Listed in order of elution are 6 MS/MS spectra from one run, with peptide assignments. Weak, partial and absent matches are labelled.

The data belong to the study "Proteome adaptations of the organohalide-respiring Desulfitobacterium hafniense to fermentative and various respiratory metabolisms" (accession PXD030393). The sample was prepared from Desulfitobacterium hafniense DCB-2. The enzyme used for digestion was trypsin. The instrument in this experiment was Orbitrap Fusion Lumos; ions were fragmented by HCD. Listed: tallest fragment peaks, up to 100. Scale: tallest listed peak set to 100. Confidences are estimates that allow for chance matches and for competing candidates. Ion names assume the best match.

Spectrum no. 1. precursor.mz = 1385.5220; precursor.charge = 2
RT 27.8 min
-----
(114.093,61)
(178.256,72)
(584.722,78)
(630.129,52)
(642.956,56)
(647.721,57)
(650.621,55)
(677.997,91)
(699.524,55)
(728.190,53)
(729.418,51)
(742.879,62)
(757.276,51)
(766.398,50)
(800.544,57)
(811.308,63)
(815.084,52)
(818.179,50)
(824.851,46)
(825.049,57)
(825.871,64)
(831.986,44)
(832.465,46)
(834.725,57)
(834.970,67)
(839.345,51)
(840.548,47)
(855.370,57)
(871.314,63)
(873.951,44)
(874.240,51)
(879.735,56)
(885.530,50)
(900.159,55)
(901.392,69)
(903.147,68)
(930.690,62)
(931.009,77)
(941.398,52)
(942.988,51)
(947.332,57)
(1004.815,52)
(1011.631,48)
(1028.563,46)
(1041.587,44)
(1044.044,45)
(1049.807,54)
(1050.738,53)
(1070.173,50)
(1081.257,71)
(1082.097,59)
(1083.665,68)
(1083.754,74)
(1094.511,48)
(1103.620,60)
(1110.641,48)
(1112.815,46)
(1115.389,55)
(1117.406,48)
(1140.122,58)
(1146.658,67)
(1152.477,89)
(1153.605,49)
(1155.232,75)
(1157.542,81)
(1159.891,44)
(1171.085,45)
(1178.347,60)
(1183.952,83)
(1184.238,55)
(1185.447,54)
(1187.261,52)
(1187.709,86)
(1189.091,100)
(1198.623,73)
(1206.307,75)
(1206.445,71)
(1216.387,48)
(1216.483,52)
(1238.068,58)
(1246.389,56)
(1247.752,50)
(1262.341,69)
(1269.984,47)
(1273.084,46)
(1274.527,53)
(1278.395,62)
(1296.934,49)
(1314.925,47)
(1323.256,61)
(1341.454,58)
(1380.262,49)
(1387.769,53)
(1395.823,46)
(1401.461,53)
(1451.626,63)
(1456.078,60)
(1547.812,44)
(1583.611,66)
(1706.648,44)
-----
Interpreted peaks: -
Candidate: not identified

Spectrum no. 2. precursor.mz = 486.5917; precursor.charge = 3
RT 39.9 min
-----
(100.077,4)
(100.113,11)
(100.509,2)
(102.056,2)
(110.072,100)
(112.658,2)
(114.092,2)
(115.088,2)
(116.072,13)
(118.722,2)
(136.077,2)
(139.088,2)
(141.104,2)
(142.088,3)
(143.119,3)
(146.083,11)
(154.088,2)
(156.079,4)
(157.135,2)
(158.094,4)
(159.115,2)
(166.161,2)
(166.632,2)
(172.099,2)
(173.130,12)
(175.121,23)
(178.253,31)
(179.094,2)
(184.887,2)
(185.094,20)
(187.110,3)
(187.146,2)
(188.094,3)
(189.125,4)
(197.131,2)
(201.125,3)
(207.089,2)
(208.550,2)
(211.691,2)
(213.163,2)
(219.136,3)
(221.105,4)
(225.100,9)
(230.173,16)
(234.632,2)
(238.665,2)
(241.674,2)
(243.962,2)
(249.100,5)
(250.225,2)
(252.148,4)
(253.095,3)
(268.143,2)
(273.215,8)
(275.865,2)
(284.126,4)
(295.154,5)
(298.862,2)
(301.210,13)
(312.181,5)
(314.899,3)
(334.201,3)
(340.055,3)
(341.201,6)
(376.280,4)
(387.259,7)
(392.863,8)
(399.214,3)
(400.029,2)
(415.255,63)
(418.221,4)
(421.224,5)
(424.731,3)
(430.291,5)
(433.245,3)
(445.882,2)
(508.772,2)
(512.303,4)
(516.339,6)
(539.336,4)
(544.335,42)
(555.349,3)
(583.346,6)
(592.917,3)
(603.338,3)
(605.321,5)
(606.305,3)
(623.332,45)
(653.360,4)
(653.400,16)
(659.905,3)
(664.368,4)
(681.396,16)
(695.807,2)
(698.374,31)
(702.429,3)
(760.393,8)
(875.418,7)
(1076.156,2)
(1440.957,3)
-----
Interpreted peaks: -
Candidate: no reliable match

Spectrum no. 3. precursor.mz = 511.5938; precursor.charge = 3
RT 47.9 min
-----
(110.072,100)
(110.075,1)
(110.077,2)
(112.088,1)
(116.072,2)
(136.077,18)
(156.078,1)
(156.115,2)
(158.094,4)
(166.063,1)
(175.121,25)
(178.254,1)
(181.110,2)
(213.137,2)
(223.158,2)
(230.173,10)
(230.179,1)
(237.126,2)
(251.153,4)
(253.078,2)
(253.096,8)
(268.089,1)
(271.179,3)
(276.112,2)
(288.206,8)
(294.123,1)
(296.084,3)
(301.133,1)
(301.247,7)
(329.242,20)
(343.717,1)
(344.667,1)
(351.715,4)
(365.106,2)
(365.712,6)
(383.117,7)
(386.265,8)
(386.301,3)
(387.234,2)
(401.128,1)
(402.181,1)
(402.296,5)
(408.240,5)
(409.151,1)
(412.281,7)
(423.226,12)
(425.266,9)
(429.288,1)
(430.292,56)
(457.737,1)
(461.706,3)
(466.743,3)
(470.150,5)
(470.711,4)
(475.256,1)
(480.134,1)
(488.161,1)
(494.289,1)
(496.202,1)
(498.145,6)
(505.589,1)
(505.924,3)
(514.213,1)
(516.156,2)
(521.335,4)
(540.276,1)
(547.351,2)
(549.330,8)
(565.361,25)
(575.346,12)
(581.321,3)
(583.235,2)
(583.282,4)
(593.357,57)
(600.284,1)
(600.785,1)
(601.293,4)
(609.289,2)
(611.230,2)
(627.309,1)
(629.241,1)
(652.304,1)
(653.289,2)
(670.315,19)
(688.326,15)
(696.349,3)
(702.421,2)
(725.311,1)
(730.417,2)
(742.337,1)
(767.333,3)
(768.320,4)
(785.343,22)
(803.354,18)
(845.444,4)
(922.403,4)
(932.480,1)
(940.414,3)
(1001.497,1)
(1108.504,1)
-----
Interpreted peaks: -
Candidate: none found

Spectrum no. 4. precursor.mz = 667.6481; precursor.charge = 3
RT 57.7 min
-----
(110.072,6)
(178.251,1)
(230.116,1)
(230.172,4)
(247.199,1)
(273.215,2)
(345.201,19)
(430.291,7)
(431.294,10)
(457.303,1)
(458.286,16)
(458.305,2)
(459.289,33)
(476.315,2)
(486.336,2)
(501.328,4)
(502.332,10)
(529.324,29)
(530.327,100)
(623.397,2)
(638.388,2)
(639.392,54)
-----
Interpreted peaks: -
Candidate: no peptide assigned

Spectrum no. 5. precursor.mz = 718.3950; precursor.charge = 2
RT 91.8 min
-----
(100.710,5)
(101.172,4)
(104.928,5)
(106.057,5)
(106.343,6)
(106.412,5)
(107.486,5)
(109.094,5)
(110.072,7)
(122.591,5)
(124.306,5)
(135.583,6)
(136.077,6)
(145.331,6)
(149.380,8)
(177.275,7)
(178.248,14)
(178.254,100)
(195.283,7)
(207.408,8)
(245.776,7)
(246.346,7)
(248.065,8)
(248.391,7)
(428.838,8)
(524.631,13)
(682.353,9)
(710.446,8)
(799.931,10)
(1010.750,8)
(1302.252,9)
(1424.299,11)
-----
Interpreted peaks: -
Candidate: not identified

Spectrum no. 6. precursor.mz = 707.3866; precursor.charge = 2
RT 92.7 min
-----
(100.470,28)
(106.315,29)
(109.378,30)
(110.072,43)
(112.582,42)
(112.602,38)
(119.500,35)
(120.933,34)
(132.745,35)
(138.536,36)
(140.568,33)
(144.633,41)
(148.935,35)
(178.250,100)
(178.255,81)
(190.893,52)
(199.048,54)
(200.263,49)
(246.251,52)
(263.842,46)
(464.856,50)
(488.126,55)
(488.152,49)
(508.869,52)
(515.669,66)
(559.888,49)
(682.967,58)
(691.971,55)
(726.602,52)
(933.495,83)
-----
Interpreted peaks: -
Candidate: none found